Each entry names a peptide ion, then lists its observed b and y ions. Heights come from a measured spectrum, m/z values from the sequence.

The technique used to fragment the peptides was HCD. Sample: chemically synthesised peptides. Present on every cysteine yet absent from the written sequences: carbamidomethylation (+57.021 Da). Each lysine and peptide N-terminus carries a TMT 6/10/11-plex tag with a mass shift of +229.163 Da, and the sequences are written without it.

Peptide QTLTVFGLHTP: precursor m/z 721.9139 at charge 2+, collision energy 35
116.071 [50] y1+
217.118 [110] y2+
354.177 [60] y3+
358.229 [140] b1+
459.276 [110] b2+
572.361 [170] b3+
613.858 [280] b9++
664.382 [440] b10++
673.408 [390] b4+
772.477 [460] b5+
919.545 [250] b6+
976.567 [999] b7+
1089.651 [749] b8+

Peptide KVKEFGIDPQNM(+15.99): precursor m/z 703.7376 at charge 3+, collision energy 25
166.053 [190] y1+
280.096 [360] y2+
343.752 [10] b2++
408.155 [10] y3+
505.208 [559] y4+
522.381 [10] b3++
586.902 [50] b4++
620.234 [50] y5+
660.436 [40] b5++
688.947 [30] b6++
745.489 [140] b7++
803.003 [999] b8++
851.529 [10] b9++
915.558 [220] b10++
972.580 [90] b11++

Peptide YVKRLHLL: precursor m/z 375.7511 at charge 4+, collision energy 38
132.102 [320] y1+
245.186 [70] y2+
335.892 [999] b4+++
336.901 [30] y6+++
373.587 [190] b5+++
382.245 [10] y3+
393.234 [320] b1+
419.273 [649] b6+++
425.284 [490] b3++
456.968 [20] b7+++
492.302 [80] b2+
495.329 [230] y4+
503.334 [160] b4++
504.848 [10] y6++
554.382 [20] y7++
559.876 [480] b5++
628.406 [60] b6++

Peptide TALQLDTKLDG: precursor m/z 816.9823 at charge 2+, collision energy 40
331.218 [709] b1+
402.255 [999] b2+
515.339 [769] b3+
643.398 [649] b4+
661.408 [220] y4+
665.411 [210] b8++
721.953 [70] b9++
756.482 [170] b5+
762.456 [619] y5+
779.466 [320] b10++
871.509 [659] b6+
877.483 [220] y6+
972.556 [100] b7+
990.567 [250] y7+
1118.625 [120] y8+
1231.710 [60] y9+